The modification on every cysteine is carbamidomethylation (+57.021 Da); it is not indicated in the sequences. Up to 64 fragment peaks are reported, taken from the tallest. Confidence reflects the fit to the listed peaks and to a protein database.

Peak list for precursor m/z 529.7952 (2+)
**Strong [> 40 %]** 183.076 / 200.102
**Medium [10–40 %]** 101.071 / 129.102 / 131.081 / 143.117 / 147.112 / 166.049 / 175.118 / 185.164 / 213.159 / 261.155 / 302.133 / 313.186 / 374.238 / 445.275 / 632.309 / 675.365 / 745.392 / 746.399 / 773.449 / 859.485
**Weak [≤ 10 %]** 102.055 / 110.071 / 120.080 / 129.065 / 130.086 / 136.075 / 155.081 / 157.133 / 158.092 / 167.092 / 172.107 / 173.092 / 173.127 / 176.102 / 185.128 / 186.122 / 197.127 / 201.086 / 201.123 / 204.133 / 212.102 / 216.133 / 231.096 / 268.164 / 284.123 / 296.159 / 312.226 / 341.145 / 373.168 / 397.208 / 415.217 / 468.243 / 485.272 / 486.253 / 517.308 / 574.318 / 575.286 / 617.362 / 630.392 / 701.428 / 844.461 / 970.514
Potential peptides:
1. AQLATEALGGK 0.99
PTMs: none | Chemical formula: C45H79N13O16 | Cleavages seen: 9 of 10 | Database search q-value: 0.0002 | Residues whose order the peaks leave open: A1-Q2
Explained peaks: {"147.112": "y1", "204.133": "y2", "261.155": "y3", "374.238": "y4", "445.275": "y5", "574.318": "y6", "675.365": "y7", "746.399": "y8", "859.485": "y9", "200.102": "b2", "313.186": "b3", "485.272": "b5", "129.102": "y1-H2O", "130.086": "y1-NH3", "186.122": "y2-H2O", "970.514": "y10-NH3", "183.076": "b2-NH3", "296.159": "b3-NH3", "468.243": "b5-NH3", "172.107": "a2", "155.081": "AT-H2O internal", "157.133": "LA-CO internal", "173.092": "AT internal", "185.128": "LA internal", "201.086": "EA internal", "231.096": "TE internal", "284.123": "ATE-H2O internal", "302.133": "ATE internal", "373.168": "ATEA internal", "415.217": "LATE internal", "101.071": "immonium Q", "102.055": "immonium E"}

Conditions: Cleaved with trypsin. Instrument and fragmentation method: Q Exactive HF, HCD.